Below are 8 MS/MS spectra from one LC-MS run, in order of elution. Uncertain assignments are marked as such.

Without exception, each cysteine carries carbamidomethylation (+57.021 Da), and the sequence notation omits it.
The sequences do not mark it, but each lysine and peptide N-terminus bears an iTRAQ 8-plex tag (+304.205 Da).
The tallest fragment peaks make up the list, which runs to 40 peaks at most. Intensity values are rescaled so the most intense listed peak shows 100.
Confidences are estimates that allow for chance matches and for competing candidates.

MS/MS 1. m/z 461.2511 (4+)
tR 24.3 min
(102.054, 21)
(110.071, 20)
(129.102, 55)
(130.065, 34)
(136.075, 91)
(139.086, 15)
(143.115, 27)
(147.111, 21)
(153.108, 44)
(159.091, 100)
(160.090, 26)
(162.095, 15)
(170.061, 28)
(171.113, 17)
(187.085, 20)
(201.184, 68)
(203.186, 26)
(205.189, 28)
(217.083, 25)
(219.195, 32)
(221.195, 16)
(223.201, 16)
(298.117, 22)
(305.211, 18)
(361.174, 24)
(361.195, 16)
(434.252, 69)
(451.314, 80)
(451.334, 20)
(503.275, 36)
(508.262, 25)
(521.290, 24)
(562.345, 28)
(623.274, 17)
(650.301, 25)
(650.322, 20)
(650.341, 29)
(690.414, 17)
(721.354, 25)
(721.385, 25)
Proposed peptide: ESEAVEWQQK (99%)
Modified residues: only the fixed ones
Source protein: FERM domain-containing protein (MSN, A0ABI7X2K5)
Position in protein: 515-524
Protein's organism: Felis catus
Peak assignments:
(102.054, 21) [E immonium]
(110.071, 20) [?]
(129.102, 55) [?]
(130.065, 34) [?]
(136.075, 91) [?]
(139.086, 15) [?]
(143.115, 27) [?]
(147.111, 21) [?]
(153.108, 44) [?]
(159.091, 100) [W immonium]
(160.090, 26) [?]
(162.095, 15) [?]
(170.061, 28) [?]
(171.113, 17) [?]
(187.085, 20) [?]
(201.184, 68) [?]
(203.186, 26) [?]
(205.189, 28) [?]
(217.083, 25) [?]
(219.195, 32) [?]
(221.195, 16) [?]
(223.201, 16) [?]
(298.117, 22) [?]
(305.211, 18) [intact tag]
(361.174, 24) [?]
(361.195, 16) [?]
(434.252, 69) [b1]
(451.314, 80) [y1]
(451.334, 20) [?]
(503.275, 36) [b2-H2O]
(508.262, 25) [?]
(521.290, 24) [b2]
(562.345, 28) [y2-NH3]
(623.274, 17) [?]
(650.301, 25) [?]
(650.322, 20) [b3]
(650.341, 29) [?]
(690.414, 17) [y3-NH3]
(721.354, 25) [b4]
(721.385, 25) [?]

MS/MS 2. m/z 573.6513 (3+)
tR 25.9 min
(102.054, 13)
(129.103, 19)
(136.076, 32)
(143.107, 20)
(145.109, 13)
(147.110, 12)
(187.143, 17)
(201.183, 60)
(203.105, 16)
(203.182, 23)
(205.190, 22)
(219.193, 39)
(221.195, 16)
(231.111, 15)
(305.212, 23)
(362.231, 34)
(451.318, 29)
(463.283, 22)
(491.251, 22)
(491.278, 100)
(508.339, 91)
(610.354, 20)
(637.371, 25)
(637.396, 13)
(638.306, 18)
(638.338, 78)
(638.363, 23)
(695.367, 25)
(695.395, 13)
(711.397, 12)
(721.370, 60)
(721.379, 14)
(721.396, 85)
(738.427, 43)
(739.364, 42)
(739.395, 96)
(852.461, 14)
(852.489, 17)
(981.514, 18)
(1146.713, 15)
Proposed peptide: GEFTIETEGK (99%)
Modified residues: only the fixed ones
Peak assignments:
(102.054, 13) [E immonium]
(129.103, 19) [?]
(136.076, 32) [?]
(143.107, 20) [?]
(145.109, 13) [?]
(147.110, 12) [?]
(187.143, 17) [?]
(201.183, 60) [?]
(203.105, 16) [?]
(203.182, 23) [?]
(205.190, 22) [?]
(219.193, 39) [?]
(221.195, 16) [?]
(231.111, 15) [?]
(305.212, 23) [intact tag]
(362.231, 34) [b1]
(451.318, 29) [y1]
(463.283, 22) [a2]
(491.251, 22) [int EFTI]
(491.278, 100) [b2]
(508.339, 91) [y2]
(610.354, 20) [a3]
(637.371, 25) [y3]
(637.396, 13) [?]
(638.306, 18) [?]
(638.338, 78) [b3]
(638.363, 23) [?]
(695.367, 25) [?]
(695.395, 13) [?]
(711.397, 12) [a4]
(721.370, 60) [?]
(721.379, 14) [b4-H2O]
(721.396, 85) [y4-NH3]
(738.427, 43) [y4]
(739.364, 42) [?]
(739.395, 96) [b4]
(852.461, 14) [?]
(852.489, 17) [b5]
(981.514, 18) [b6]
(1146.713, 15) [?]

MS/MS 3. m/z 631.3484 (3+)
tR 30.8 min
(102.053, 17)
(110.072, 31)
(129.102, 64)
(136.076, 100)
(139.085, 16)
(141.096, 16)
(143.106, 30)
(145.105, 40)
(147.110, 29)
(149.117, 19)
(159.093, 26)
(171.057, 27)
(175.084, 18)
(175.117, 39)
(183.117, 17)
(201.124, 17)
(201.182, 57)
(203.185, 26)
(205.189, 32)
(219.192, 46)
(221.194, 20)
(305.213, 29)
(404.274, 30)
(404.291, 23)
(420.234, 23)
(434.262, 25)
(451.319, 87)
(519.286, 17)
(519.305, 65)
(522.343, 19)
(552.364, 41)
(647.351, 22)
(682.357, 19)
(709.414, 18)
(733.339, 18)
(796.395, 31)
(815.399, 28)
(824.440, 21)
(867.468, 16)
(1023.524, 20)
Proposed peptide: FQEEANIYAAK (55%)
Peak assignments:
(102.053, 17) [?]
(110.072, 31) [?]
(129.102, 64) [?]
(136.076, 100) [Y immonium]
(139.085, 16) [?]
(141.096, 16) [?]
(143.106, 30) [?]
(145.105, 40) [?]
(147.110, 29) [?]
(149.117, 19) [?]
(159.093, 26) [?]
(171.057, 27) [?]
(175.084, 18) [?]
(175.117, 39) [?]
(183.117, 17) [?]
(201.124, 17) [?]
(201.182, 57) [?]
(203.185, 26) [?]
(205.189, 32) [?]
(219.192, 46) [?]
(221.194, 20) [?]
(305.213, 29) [intact tag]
(404.274, 30) [?]
(404.291, 23) [?]
(420.234, 23) [?]
(434.262, 25) [?]
(451.319, 87) [y1]
(519.286, 17) [?]
(519.305, 65) [y7-NH3++]
(522.343, 19) [?]
(552.364, 41) [?]
(647.351, 22) [?]
(682.357, 19) [?]
(709.414, 18) [?]
(733.339, 18) [?]
(796.395, 31) [?]
(815.399, 28) [?]
(824.440, 21) [?]
(867.468, 16) [?]
(1023.524, 20) [b6]

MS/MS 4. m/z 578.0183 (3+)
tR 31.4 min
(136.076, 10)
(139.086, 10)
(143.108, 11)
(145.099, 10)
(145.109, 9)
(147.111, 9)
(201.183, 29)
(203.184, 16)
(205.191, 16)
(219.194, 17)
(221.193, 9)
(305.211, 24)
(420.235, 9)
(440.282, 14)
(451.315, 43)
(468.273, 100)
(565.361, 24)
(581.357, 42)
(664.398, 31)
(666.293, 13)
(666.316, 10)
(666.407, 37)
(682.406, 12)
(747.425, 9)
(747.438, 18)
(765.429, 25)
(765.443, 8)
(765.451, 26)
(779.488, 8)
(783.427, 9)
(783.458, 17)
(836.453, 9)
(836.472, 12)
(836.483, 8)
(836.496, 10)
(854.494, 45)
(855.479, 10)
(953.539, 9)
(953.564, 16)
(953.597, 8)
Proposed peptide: YLTTAVITNK (99%)
Modified residues: only the fixed ones
Source protein: Eukaryotic translation initiation factor 3 subunit E (EIF3E, A0ABI7WE45)
Position in protein: 284-293
Protein's organism: Felis catus
Peak assignments:
(136.076, 10) [Y immonium]
(139.086, 10) [?]
(143.108, 11) [?]
(145.099, 10) [?]
(145.109, 9) [?]
(147.111, 9) [?]
(201.183, 29) [?]
(203.184, 16) [?]
(205.191, 16) [?]
(219.194, 17) [?]
(221.193, 9) [?]
(305.211, 24) [intact tag]
(420.235, 9) [?]
(440.282, 14) [a1]
(451.315, 43) [y1]
(468.273, 100) [b1]
(565.361, 24) [y2]
(581.357, 42) [b2]
(664.398, 31) [b3-H2O]
(666.293, 13) [?]
(666.316, 10) [?]
(666.407, 37) [y3]
(682.406, 12) [b3]
(747.425, 9) [?]
(747.438, 18) [?]
(765.429, 25) [?]
(765.443, 8) [b4-H2O]
(765.451, 26) [?]
(779.488, 8) [y4]
(783.427, 9) [?]
(783.458, 17) [b4]
(836.453, 9) [?]
(836.472, 12) [?]
(836.483, 8) [b5-H2O]
(836.496, 10) [?]
(854.494, 45) [b5]
(855.479, 10) [?]
(953.539, 9) [?]
(953.564, 16) [b6]
(953.597, 8) [?]

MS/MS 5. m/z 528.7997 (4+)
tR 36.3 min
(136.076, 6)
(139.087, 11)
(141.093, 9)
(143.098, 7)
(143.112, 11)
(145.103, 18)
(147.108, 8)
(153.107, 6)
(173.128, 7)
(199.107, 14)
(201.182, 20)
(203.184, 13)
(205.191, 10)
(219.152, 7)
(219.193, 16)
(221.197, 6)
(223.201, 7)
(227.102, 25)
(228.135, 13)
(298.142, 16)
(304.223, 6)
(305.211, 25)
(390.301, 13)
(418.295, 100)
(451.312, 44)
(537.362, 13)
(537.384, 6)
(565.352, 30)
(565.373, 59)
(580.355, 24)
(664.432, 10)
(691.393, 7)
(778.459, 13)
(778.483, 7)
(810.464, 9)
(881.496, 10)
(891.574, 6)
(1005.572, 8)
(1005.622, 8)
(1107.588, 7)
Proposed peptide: IFVGGLNPEATEEK (99%)
Modified residues: only the fixed ones
Peak assignments:
(136.076, 6) [?]
(139.087, 11) [?]
(141.093, 9) [?]
(143.098, 7) [?]
(143.112, 11) [?]
(145.103, 18) [?]
(147.108, 8) [?]
(153.107, 6) [?]
(173.128, 7) [?]
(199.107, 14) [?]
(201.182, 20) [?]
(203.184, 13) [?]
(205.191, 10) [?]
(219.152, 7) [?]
(219.193, 16) [?]
(221.197, 6) [?]
(223.201, 7) [?]
(227.102, 25) [int PE]
(228.135, 13) [int LN]
(298.142, 16) [int PEA]
(304.223, 6) [?]
(305.211, 25) [?]
(390.301, 13) [a1]
(418.295, 100) [b1]
(451.312, 44) [y1]
(537.362, 13) [a2]
(537.384, 6) [?]
(565.352, 30) [?]
(565.373, 59) [b2]
(580.355, 24) [y2]
(664.432, 10) [b3]
(691.393, 7) [y3-H2O]
(778.459, 13) [?]
(778.483, 7) [b5]
(810.464, 9) [y4]
(881.496, 10) [y5]
(891.574, 6) [b6]
(1005.572, 8) [?]
(1005.622, 8) [b7]
(1107.588, 7) [y7]

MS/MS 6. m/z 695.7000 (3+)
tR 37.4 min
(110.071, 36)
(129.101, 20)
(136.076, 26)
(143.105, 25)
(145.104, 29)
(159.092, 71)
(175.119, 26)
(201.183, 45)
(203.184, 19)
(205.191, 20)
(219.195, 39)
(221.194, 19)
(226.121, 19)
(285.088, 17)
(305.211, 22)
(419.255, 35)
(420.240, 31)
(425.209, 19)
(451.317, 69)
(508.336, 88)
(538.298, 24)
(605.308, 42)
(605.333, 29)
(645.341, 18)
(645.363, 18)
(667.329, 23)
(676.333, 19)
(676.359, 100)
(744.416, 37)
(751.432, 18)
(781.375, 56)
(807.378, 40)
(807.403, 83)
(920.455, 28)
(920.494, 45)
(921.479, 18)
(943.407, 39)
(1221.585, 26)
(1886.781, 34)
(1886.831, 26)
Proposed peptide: DGQAMLWDLNEGK (99%)
Modified residues: only the fixed ones
Source protein: Small ribosomal subunit protein RACK1 (RACK1, A0ABI7Z9T3)
Position in protein: 334-346
Protein's organism: Felis catus
Peak assignments:
(110.071, 36) [?]
(129.101, 20) [?]
(136.076, 26) [?]
(143.105, 25) [?]
(145.104, 29) [?]
(159.092, 71) [W immonium]
(175.119, 26) [?]
(201.183, 45) [?]
(203.184, 19) [?]
(205.191, 20) [?]
(219.195, 39) [?]
(221.194, 19) [?]
(226.121, 19) [?]
(285.088, 17) [?]
(305.211, 22) [intact tag]
(419.255, 35) [?]
(420.240, 31) [b1]
(425.209, 19) [?]
(451.317, 69) [y1]
(508.336, 88) [y2]
(538.298, 24) [?]
(605.308, 42) [b3]
(605.333, 29) [?]
(645.341, 18) [?]
(645.363, 18) [?]
(667.329, 23) [?]
(676.333, 19) [?]
(676.359, 100) [b4]
(744.416, 37) [?]
(751.432, 18) [y4]
(781.375, 56) [?]
(807.378, 40) [?]
(807.403, 83) [b5]
(920.455, 28) [?]
(920.494, 45) [b6]
(921.479, 18) [?]
(943.407, 39) [?]
(1221.585, 26) [b8]
(1886.781, 34) [?]
(1886.831, 26) [?]

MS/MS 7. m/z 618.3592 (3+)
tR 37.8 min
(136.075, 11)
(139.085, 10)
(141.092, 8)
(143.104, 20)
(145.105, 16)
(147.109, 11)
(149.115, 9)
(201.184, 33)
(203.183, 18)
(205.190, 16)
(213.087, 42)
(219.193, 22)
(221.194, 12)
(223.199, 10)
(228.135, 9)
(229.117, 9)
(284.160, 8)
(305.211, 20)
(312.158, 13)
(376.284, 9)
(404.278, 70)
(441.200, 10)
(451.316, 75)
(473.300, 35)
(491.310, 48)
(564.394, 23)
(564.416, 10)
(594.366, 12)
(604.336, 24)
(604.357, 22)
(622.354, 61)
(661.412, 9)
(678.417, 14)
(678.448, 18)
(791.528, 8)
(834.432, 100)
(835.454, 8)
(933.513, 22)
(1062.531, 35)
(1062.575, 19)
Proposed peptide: VSMPDVELNLK (99%)
Modified residues: only the fixed ones
Source protein: AHNAK nucleoprotein (AHNAK, A0ABI8ARF9)
Position in protein: 3325-3335
Protein's organism: Felis catus
Peak assignments:
(136.075, 11) [?]
(139.085, 10) [?]
(141.092, 8) [?]
(143.104, 20) [?]
(145.105, 16) [?]
(147.109, 11) [?]
(149.115, 9) [?]
(201.184, 33) [?]
(203.183, 18) [?]
(205.190, 16) [?]
(213.087, 42) [int PD]
(219.193, 22) [?]
(221.194, 12) [?]
(223.199, 10) [?]
(228.135, 9) [int LN]
(229.117, 9) [int VE]
(284.160, 8) [?]
(305.211, 20) [intact tag]
(312.158, 13) [?]
(376.284, 9) [a1]
(404.278, 70) [b1]
(441.200, 10) [int PDVE]
(451.316, 75) [y1]
(473.300, 35) [b2-H2O]
(491.310, 48) [b2]
(564.394, 23) [y2]
(564.416, 10) [?]
(594.366, 12) [a3]
(604.336, 24) [b3-H2O]
(604.357, 22) [?]
(622.354, 61) [b3]
(661.412, 9) [y3-NH3]
(678.417, 14) [?]
(678.448, 18) [y3]
(791.528, 8) [y4]
(834.432, 100) [b5]
(835.454, 8) [?]
(933.513, 22) [b6]
(1062.531, 35) [b7]
(1062.575, 19) [?]

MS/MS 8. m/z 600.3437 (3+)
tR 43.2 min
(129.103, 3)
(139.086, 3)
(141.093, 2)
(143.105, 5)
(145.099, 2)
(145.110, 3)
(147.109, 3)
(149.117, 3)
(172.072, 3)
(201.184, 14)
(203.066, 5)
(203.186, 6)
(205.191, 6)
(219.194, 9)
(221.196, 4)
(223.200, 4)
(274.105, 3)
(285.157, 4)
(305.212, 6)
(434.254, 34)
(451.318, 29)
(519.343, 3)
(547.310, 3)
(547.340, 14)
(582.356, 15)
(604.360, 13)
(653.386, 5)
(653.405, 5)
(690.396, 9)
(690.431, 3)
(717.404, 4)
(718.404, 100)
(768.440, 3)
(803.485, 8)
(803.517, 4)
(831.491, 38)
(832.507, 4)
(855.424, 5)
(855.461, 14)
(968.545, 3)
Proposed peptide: EIGNIISDAMK (99%)
Modified residues: only the fixed ones
Source protein: 60 kDa heat shock protein, mitochondrial (A0ABI7YC12)
Position in protein: 181-191
Protein's organism: Felis catus
Peak assignments:
(129.103, 3) [?]
(139.086, 3) [?]
(141.093, 2) [?]
(143.105, 5) [?]
(145.099, 2) [?]
(145.110, 3) [?]
(147.109, 3) [?]
(149.117, 3) [?]
(172.072, 3) [int GN]
(201.184, 14) [?]
(203.066, 5) [int SD]
(203.186, 6) [?]
(205.191, 6) [?]
(219.194, 9) [?]
(221.196, 4) [?]
(223.200, 4) [?]
(274.105, 3) [int SDA]
(285.157, 4) [int IGN]
(305.212, 6) [intact tag]
(434.254, 34) [b1]
(451.318, 29) [y1]
(519.343, 3) [a2]
(547.310, 3) [?]
(547.340, 14) [b2]
(582.356, 15) [y2]
(604.360, 13) [b3]
(653.386, 5) [?]
(653.405, 5) [y3]
(690.396, 9) [?]
(690.431, 3) [?]
(717.404, 4) [?]
(718.404, 100) [b4]
(768.440, 3) [?]
(803.485, 8) [?]
(803.517, 4) [?]
(831.491, 38) [b5]
(832.507, 4) [?]
(855.424, 5) [?]
(855.461, 14) [y5]
(968.545, 3) [y6]

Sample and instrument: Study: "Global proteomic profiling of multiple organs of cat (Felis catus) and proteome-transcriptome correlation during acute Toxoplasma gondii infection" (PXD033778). The biological source of the sample is Felis catus. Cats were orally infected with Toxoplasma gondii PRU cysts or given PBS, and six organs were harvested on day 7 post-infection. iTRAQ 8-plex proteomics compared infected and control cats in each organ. Conditions of this sample: time: 7 days post-infection. Enzyme used for proteolysis: trypsin. Instrument for these spectra: TripleTOF 5600.